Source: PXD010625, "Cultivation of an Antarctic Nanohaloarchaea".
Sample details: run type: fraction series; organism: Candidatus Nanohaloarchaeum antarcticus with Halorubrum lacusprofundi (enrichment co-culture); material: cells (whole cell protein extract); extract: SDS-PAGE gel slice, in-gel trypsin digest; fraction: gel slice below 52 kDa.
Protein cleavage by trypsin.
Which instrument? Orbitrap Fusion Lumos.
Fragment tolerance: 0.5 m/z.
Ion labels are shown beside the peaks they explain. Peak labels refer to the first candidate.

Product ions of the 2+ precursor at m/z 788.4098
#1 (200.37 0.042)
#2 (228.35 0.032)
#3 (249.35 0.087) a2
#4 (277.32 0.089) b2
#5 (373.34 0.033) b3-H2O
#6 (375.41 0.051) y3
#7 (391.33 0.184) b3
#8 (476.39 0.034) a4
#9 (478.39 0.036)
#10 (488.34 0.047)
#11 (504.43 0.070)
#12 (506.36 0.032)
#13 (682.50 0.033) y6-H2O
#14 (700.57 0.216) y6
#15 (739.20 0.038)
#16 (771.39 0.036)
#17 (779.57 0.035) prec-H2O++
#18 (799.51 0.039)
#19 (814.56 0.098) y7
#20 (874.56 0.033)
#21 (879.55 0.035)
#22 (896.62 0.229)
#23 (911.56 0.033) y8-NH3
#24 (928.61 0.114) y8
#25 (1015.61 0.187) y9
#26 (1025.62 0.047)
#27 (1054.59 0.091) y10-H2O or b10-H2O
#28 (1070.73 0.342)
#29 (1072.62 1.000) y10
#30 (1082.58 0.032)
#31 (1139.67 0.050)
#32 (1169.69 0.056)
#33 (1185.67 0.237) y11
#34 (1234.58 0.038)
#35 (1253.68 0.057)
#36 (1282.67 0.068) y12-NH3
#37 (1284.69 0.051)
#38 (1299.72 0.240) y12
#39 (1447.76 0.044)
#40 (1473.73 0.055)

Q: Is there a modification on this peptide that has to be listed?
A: No modifications to list.

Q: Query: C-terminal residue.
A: Arginine (R)

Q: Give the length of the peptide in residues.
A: 14 residues in total.

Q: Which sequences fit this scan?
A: LYNIGSNNPVELSR [confident, 99%]

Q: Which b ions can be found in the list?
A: b2 and b3.

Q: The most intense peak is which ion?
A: The ion y10 gives the peak at m/z 1072.62; it corresponds to the last 10 residues (GSNNPVELSR), charge 1+.